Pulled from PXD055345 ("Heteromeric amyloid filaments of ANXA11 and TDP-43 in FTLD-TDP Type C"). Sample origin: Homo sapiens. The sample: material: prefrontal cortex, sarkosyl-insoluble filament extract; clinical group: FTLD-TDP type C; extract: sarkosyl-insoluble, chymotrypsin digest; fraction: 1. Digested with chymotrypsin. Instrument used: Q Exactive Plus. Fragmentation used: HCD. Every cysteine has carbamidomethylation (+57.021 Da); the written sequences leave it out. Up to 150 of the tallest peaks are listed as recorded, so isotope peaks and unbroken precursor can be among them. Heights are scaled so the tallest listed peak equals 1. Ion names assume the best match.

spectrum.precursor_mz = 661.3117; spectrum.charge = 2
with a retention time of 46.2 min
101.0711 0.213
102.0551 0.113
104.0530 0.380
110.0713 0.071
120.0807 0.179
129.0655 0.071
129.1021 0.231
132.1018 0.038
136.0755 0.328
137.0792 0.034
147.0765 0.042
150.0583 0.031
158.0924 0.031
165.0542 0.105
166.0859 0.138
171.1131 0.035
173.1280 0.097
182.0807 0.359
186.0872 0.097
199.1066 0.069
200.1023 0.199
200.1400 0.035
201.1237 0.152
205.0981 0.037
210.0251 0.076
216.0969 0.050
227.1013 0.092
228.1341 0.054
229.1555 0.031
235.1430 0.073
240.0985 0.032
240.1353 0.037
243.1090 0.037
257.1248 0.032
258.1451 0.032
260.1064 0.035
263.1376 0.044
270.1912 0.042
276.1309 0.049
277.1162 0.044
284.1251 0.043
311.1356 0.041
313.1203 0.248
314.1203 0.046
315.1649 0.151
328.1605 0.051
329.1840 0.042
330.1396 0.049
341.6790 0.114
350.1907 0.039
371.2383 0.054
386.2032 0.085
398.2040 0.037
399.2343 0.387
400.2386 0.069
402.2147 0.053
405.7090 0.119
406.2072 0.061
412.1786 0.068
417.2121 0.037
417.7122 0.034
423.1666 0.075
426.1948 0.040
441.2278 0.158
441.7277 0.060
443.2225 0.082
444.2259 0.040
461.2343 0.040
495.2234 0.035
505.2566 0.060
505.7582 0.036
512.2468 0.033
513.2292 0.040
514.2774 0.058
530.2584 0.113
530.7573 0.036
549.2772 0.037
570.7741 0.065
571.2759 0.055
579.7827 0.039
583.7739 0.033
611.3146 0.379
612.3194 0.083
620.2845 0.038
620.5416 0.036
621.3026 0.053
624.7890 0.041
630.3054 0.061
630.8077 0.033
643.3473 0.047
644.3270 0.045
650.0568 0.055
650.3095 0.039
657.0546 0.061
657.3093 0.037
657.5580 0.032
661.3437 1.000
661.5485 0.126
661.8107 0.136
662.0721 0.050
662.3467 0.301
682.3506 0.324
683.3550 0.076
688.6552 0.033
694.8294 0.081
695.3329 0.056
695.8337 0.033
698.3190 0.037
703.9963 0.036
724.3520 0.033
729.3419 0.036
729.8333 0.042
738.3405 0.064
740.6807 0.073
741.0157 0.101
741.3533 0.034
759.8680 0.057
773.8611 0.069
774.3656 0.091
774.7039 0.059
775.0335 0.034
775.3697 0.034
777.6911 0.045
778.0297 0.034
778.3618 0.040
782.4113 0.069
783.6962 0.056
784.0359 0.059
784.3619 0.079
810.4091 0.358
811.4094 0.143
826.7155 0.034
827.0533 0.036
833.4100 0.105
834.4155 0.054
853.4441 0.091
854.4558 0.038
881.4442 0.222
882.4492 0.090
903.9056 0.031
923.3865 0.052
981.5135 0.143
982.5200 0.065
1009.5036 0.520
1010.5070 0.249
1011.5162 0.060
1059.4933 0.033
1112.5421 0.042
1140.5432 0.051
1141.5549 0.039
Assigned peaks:
182.0807  y1
313.1203  y2
923.3865  y8
270.1912  b2
399.2343  b3
611.3146  b5
682.3506  b6
341.6790  b6(2+)
810.4091  b7
405.7090  b7(2+)
881.4442  b8
441.2278  b8(2+)
1009.5036  b9
505.2566  b9(2+)
1140.5432  b10
570.7741  b10(2+)
423.1666  y3-H2O
371.2383  a3
782.4113  a7
981.5135  a9
1112.5421  a10
199.1066  int(EP-CO)
200.1023  int(AQ)
227.1013  int(EP)
260.1064  int(QM)
284.1251  int(PN[Deamidated]A)
328.1605  int(QAQ)
412.1786  int(PN[Deamidated]AQ)
101.0711  Q immonium
102.0551  E immonium
104.0530  M immonium
136.0755  Y immonium
137.0792  Y immonium 13C
314.1203  y2 13C
400.2386  b3 13C
406.2072  b7(2+) 13C
441.7277  b8(2+) 13C
505.7582  b9(2+) 13C
571.2759  b10(2+) 13C
612.3194  b5 13C
683.3550  b6 13C
811.4094  b7 13C
882.4492  b8 13C
982.5200  a9 13C
1010.5070  b9 13C
1011.5162  b9 13C2
1141.5549  b10 13C
Proposed sequence: RLEPN[Deamidated]AQAQMY [0.98]
Mods: deamidation on N5
Formula: C56H88N16O19S
Theoretical neutral mass: 1320.6132 Da
Mass error: -3.3 ppm
Explained intensity: 48%
Bonds covered: 8 of 10
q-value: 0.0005
Protein: AP-2 complex subunit alpha-1 (AP2A1, O95782)
Location: 944-954
Protein's organism: Homo sapiens
Observed mass: 1320.609 Da
Residues whose order the peaks leave open: R1-L2, P4-N5